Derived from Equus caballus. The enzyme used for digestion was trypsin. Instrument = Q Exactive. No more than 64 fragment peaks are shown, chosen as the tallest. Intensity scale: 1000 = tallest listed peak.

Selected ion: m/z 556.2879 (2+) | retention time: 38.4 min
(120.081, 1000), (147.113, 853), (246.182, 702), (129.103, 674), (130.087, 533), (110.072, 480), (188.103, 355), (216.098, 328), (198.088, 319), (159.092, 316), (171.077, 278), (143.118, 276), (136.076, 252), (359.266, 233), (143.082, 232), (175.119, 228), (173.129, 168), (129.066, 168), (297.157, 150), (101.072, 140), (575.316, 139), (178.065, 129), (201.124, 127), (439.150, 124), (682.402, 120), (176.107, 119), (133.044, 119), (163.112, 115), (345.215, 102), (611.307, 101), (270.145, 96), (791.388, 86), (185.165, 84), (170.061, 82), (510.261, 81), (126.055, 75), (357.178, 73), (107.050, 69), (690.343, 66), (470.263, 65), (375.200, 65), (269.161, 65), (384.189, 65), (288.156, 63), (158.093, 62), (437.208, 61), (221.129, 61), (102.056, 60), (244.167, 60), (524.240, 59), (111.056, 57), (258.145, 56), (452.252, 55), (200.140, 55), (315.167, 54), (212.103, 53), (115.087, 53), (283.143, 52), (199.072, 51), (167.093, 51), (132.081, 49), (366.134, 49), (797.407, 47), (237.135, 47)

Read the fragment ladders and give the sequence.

The precursor, m/z 556.2879 with charge state 2+, has neutral mass 1110.561 Da.

y series, reading in from the C-terminus, initial value water plus a proton (19.018):
y1 147.113: +128.095 = K
y2 246.182: +99.069 = V
y3 359.266: +113.084 = L/I
y4 510.261: +150.995 = C(+47.98)
y5 611.307: +101.046 = T
y7 797.407: +186.100 = perhaps S + V (order unknown)
Last y ion to MH+: 314.16 = perhaps K + W (order unknown)

b series, N-terminal residue first, counted from a proton (1.007):
b2 216.098: +215.091 = perhaps N + T, or Q + S (order unknown)
b3 315.167: +99.069 = V

That gives <215.091>V<186.100>TC[Trioxidation]LVK; these steps do not settle the rest. Leu and Ile weigh the same, so both are written L.

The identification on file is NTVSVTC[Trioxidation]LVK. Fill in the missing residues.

The gap of 215.091 is NT, calculated 215.091.
The gap of 186.100 is SV, calculated 186.100.
The peptide's calculated mass is 1110.559 Da.

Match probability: 90%
Annotation: y1-18 at 129.103 | y1-17 at 130.087 | y1 at 147.113 | a2 at 188.103 | b2-18 at 198.088 | b2-17 at 199.072 | b2 at 216.098 | y2 at 246.182 | internal TVS-18 at 270.145 | internal TVS at 288.156 | b3-18 at 297.157 | b3 at 315.167 | y3 at 359.266 | internal TC[Trioxidation]L at 366.134 | b4-18 at 384.189 | internal SVTC[Trioxidation] at 439.150 | y4 at 510.261 | y5 at 611.307 | y7 at 797.407